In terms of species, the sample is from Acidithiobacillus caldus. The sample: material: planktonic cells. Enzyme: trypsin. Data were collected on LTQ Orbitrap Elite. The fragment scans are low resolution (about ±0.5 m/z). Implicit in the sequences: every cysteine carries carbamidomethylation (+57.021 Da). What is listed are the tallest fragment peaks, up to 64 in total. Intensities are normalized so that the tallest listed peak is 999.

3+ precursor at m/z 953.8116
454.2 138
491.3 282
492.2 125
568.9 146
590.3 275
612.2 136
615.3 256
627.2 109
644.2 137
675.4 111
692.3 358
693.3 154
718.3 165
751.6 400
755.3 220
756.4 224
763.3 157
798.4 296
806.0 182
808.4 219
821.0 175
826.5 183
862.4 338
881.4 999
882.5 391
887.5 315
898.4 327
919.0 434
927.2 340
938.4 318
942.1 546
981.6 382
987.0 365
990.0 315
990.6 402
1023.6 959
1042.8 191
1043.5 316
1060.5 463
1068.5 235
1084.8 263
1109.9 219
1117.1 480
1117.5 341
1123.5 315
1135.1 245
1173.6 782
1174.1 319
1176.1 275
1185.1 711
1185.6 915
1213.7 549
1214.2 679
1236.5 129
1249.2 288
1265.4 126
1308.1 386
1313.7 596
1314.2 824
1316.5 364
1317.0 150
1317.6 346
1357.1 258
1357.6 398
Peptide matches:
1) GDLDILNFALN[+0.9840]AEHQAIAAYQVGAESK	outside chance, 35%
2) GDLDILNFALNAEHQ[+0.9840]AIAAYQVGAESK	outside chance, 35%
3) GDLDILN[+0.9840]FALNAEHQAIAAYQVGAESK	outside chance, 15%
Source protein: Ferritin (BAE27_14090, A0A1E7YYQ1)
Residues: 54-80
Observed mass: 2858.413 Da
Explained peaks for the first candidate: {"491.3": "y5+", "492.2": "y5+ iso1", "568.9": "y11++", "590.3": "y6+", "627.2": "b6+", "718.3": "y7+", "763.3": "b14++", "862.4": "b16++", "881.4": "y8+", "882.5": "y8+ iso1", "919.0": "b17++", "987.0": "y19++", "990.0": "b19++", "1023.6": "y10+", "1117.1": "y21++", "1173.6": "y22++", "1176.1": "b22-H2O++", "1185.6": "b22++", "1213.7": "b23++", "1249.2": "b24++", "1313.7": "b25++", "1357.6": "b26++"}